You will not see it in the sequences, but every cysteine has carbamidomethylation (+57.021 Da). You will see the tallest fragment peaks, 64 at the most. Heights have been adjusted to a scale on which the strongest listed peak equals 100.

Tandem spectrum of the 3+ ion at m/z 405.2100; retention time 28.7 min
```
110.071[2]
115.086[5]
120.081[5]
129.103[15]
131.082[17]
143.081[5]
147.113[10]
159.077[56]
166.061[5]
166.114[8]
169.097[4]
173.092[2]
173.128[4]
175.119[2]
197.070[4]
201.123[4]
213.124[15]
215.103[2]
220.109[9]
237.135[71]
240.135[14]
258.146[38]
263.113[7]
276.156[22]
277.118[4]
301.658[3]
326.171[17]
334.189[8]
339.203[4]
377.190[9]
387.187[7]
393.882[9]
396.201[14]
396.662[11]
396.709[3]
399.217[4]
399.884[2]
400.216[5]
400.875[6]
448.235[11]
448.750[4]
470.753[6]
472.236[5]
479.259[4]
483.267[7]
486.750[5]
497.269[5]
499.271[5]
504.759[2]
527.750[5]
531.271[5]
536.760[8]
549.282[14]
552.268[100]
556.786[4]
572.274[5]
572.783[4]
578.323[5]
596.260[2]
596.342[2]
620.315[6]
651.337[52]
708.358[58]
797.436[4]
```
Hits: {"[Acetyl]-HPKTGVFEEK": "65%"}
Fragment assignments: imm. H (110.071), imm. F (120.081), y1-18 (129.103), internal-TG-28 (131.082), y1 (147.113), internal-TG (159.077), y2-18 (258.146), y2 (276.156), internal-FE (277.118), y5(2+) (326.171), y3-18 (387.187), y7-18(2+) (396.201), b7-17(2+) (396.709), y4 (552.268), y5 (651.337), y6 (708.358)

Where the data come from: Organism(s): Homo sapiens. Proteolysis: trypsin. Fragmentation type: HCD.